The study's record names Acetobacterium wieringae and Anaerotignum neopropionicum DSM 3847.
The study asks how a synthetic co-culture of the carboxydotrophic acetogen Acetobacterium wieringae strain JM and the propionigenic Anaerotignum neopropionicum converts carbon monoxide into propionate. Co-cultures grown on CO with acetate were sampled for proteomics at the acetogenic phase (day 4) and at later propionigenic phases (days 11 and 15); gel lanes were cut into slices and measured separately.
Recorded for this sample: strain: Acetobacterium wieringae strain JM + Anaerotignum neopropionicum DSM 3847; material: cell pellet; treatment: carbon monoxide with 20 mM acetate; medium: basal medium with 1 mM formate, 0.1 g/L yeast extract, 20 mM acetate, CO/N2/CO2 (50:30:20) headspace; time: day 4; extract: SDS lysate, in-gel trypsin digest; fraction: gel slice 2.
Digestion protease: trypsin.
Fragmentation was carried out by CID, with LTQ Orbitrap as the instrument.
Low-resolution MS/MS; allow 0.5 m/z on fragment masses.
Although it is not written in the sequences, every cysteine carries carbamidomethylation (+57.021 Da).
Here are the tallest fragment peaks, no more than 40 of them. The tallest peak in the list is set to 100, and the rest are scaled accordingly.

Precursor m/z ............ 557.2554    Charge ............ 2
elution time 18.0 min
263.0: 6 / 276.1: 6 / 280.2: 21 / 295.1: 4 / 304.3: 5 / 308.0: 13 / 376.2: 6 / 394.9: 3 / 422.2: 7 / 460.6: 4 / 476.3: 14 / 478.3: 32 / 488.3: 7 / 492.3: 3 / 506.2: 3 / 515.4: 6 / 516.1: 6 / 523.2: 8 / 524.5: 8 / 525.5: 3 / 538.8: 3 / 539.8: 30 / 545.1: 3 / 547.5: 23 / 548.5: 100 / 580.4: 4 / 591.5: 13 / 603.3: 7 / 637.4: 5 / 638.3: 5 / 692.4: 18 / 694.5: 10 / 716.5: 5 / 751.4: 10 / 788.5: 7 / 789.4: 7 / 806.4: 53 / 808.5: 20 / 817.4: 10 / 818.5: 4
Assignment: CFNTDSITR
Estimated probability: 0.99
Modified residues: only the fixed ones
Theoretical neutral mass: 1112.4921 Da
Stretches of unproven order: C1-F2, S6-I7, T8-R9
Labelled peaks: p-H2O^2 = 548.5, y7 = 806.4, a2 = 280.2, y6 = 692.4, y4 = 476.3, y5 = 591.5, b2 = 308.0, b4 = 523.2, b3 = 422.2, y7-H2O = 788.5, y2 = 276.1, b5 = 638.3, b4-NH3 = 506.2